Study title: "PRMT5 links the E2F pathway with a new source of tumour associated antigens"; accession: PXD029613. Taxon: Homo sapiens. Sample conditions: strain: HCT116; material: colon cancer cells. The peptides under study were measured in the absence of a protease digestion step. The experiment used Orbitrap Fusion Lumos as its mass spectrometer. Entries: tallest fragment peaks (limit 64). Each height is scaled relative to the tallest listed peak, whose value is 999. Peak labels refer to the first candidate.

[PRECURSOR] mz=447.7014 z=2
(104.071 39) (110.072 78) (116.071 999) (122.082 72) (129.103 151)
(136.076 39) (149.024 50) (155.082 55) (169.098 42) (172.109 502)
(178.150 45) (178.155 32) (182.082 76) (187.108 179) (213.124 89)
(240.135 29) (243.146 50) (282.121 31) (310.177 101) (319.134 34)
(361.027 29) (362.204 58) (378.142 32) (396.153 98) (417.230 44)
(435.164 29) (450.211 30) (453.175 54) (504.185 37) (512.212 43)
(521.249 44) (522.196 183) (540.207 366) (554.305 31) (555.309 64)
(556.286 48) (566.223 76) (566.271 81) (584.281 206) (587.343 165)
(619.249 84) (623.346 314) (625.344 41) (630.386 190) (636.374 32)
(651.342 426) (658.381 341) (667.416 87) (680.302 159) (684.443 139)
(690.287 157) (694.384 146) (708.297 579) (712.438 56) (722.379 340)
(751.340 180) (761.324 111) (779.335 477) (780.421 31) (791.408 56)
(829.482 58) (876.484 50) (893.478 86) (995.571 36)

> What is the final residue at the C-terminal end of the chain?
Proline (P).

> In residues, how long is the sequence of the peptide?
It has 9 residues.

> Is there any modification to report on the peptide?
No reportable modification.

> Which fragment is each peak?
y1 at 116.071, b7 at 708.297, b8 at 779.335, b5 at 540.207, b5-H2O at 522.196, a8 at 751.340, y2 at 187.108, a7 at 680.302, b7-H2O at 690.287, b8-H2O at 761.324, b3 at 396.153, b6-H2O at 619.249, imm(H) at 110.072, b4 at 453.175, a5 at 512.212, y2-H2O at 169.098, b6(2+) at 319.134, b3-H2O at 378.142, int HGS at 282.121, y3-H2O at 240.135, b4-H2O at 435.164

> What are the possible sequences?
EEHGSPAAP
Confidence in the match: 99%

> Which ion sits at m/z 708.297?
You are looking at b7 at m/z 708.297, which corresponds to the first 7 residues (EEHGSPA), charge 1+.